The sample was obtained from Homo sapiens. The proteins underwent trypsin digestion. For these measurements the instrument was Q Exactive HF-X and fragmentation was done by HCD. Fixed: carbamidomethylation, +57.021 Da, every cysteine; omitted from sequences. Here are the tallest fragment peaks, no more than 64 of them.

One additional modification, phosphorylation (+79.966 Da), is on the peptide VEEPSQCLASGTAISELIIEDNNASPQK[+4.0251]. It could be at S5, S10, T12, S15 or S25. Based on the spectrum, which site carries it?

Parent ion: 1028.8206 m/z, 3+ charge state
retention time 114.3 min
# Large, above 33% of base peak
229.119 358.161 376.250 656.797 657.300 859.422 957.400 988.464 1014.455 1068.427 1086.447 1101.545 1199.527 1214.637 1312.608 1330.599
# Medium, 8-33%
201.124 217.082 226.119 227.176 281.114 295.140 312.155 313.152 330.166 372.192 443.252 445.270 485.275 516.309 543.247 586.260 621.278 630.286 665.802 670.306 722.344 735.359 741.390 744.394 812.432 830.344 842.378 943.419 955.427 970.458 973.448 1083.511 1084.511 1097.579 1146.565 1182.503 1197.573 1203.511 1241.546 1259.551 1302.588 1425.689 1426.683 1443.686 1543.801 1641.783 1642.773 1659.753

With the modification on S25 there is a fit to y8 at 957.400, y9 at 1086.447 and y10 at 1199.527; with it on S15 there is not. ion(s): y8 at 957.400, y10 at 1199.527 and b13 at 1330.599 | fits: S25 | does not fit: T12. Modification at S25 explains y8 at 957.400, y10 at 1199.527 and b13 at 1330.599; modification at S10 does not. Site assignment: S25 (VEEPSQCLASGTAISELIIEDNNAS[+79.9663]PQK[+4.0251]).

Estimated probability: 99%
Ion assignments:
201.124: a2
217.082: internal SE
226.119: internal PQ
227.176: internal LI
229.119: b2
295.140: internal PSQ-H2O
313.152: internal PSQ
330.166: a3
358.161: b3
376.250: y3
443.252: internal ISEL
445.270: y4-H3PO4
516.309: y5-H3PO4
543.247: y4
657.300: internal PSQCLA
670.306: b6
744.394: y7-H3PO4
830.344: b7
842.378: y7
859.422: y8-H3PO4
943.419: b8
957.400: y8
988.464: y9-H3PO4
1014.455: b9
1068.427: y9-H2O
1086.447: y9
1101.545: y10-H3PO4
1182.503: y10-NH3
1199.527: y10
1214.637: y11-H3PO4
1241.546: b12-H2O
1259.551: b12
1312.608: y11
1330.599: b13
1425.689: y12
1426.683: y12 13C
1443.686: b14
1543.801: y14-H3PO4
1641.783: y14
1642.773: y14 13C
1659.753: b16